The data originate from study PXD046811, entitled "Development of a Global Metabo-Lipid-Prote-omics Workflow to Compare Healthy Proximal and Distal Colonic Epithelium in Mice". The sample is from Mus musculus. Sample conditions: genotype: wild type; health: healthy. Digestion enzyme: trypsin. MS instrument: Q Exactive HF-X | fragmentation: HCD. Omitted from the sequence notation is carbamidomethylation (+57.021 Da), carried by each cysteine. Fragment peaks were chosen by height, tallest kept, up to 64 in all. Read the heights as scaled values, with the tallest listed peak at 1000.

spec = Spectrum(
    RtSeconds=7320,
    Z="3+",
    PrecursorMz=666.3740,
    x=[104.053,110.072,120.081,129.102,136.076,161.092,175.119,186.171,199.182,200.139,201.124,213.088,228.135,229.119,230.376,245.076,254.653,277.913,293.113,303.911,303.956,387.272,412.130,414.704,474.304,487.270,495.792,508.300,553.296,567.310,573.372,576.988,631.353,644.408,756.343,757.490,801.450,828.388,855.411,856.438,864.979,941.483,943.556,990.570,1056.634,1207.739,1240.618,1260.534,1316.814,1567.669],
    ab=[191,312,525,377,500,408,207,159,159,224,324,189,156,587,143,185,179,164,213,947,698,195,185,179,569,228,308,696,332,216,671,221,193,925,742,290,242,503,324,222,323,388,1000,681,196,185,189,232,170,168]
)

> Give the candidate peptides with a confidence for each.
NMKIPEDILGEIAVSIVR
Posterior probability: 99%

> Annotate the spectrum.
M immonium 104.053 | y1 175.119 | y3 387.272 | b7++ 414.704 | y4 474.304 | b4 487.270 | y5 573.372 | y6 644.408 | y7 757.490 | b7 828.388 | b8 941.483 | y9 943.556 | y10 1056.634 | b11 1240.618

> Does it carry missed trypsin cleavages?
The sequence shows 1: after K3.

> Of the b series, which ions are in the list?
b4, b7, b8 and b11.

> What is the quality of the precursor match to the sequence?
m/z calculated: 666.3748. Resulting error: -1.3 ppm.

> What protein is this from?
Dual specificity mitogen-activated protein kinase kinase 3 (Map2k3, O09110), residues 158 to 175.